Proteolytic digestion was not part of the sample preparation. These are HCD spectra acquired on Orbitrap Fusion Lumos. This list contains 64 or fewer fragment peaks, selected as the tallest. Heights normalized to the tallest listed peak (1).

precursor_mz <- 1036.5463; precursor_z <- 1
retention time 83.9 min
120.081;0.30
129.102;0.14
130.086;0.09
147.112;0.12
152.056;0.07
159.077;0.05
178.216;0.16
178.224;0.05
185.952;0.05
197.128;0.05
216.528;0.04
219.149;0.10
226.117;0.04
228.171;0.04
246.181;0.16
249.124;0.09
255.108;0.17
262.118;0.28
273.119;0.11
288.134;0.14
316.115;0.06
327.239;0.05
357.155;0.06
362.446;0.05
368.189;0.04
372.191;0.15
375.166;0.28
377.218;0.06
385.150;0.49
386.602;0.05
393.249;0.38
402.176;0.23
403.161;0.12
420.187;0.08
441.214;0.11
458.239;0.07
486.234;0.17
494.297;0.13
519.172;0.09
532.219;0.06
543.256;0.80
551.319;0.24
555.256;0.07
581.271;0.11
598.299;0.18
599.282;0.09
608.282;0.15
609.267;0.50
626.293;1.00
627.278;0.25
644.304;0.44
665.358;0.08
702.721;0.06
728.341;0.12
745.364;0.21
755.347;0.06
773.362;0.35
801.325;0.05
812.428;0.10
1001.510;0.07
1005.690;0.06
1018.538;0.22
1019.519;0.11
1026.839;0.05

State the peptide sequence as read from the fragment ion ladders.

Precursor m/z 1036.5463, charge 1+, neutral mass 1035.539 Da.

y series from the C-terminal end, starting value H2O + H+ (19.018):
y1 147.112: +128.094 = K
y2 246.181: +99.069 = V
y3 393.249: +147.068 = F
y4 494.297: +101.048 = T
y5 551.319: +57.022 = G
y6 665.358: +114.039 = N
y7 812.428: +147.070 = F
Spacing between the final y ion and MH+: 224.12 = a stretch of undetermined residues

b-ion ladder, read starting at the N-terminus, from a single proton (1.007):
b? 372.191: +371.184 = a stretch of undetermined residues
b? 486.234: +114.043 = N
b? 543.256: +57.022 = G
b? 644.304: +101.048 = T
Whole peptide (MH+, less water) minus the last b ion: 374.23 = a stretch of undetermined residues

The steps fix <gap 224.12>FNGTFVK, where a mass stands for residues that they leave open.

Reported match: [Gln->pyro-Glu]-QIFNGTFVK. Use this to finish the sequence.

[Gln->pyro-Glu]-QI weighs 224.116, for the gap of 224.12.
Its calculated mass is 1035.539 Da, and the precursor gives 1035.539.

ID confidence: 99%
Peak identities: 147.112 = y1 +K, 246.181 = y2 +V, 393.249 = y3 +F, 494.297 = y4 +T, 551.319 = y5 +G, 665.358 = y6 +N, 812.428 = y7 +F, 372.191 = b3 +[Gln->pyro-Glu]-QIF, 486.234 = b4 +N, 543.256 = b5 +G, 644.304 = b6 +T, 129.102 = y1-H2O, 228.171 = y2-H2O, 626.293 = b6-H2O, 627.278 = b6-NH3, 773.362 = b7-H2O, 197.128 = a2, 458.239 = a4, 1018.538 = prec-H2O, 1019.519 = prec-NH3, 159.077 = internal GT, 249.124 = internal TF, 255.108 = internal NGT-H2O, 262.118 = internal FN, 273.119 = internal NGT, 420.187 = internal FNGT, 120.081 = Imm-F